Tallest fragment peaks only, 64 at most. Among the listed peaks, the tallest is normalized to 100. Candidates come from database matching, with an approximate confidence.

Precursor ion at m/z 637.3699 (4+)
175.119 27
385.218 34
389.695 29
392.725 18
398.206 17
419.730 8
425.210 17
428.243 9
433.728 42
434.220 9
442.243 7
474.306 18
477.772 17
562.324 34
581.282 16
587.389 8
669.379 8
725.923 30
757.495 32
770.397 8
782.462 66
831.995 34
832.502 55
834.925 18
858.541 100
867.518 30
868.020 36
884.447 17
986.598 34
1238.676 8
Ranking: {"RLDKNNAAVLLVDHQTGLLSLVR picked at isotope +1": "fairly high, 85%"}
Elemental formula: C111H193N35O33
Monoisotopic mass: 2544.4500 Da
Intensity explained: 79%
Backbone bonds with an ion: 14 of 22
Residues whose order the peaks leave open: R1-D3, K4-A7, G17-L18, S20-V22
Peaks accounted for: 175.119 = y1; 385.218 = b3; 398.206 = b7-NH3(2+); 433.728 = b8-NH3(2+); 442.243 = b8(2+); 474.306 = y4; 562.324 = y10(2+); 587.389 = y5; 669.379 = y12(2+); 725.923 = y13(2+); 757.495 = y7; 782.462 = y14(2+); 831.995 = y15(2+); 832.502 = y15(2+) isotope; 858.541 = y8; 867.518 = y16(2+); 868.020 = y16(2+) isotope; 986.598 = y9; 1238.676 = y11

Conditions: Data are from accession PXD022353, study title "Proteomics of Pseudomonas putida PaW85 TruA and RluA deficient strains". Organism of origin: Pseudomonas putida KT2440. Recorded for this sample: strain: PaW85 (KT2440 isogenic); material: whole cells; genotype: rluA deletion; medium: M9 glucose + casamino acids; time: mid-log phase. Digested with trypsin. What were the spectra measured on? LTQ Orbitrap XL.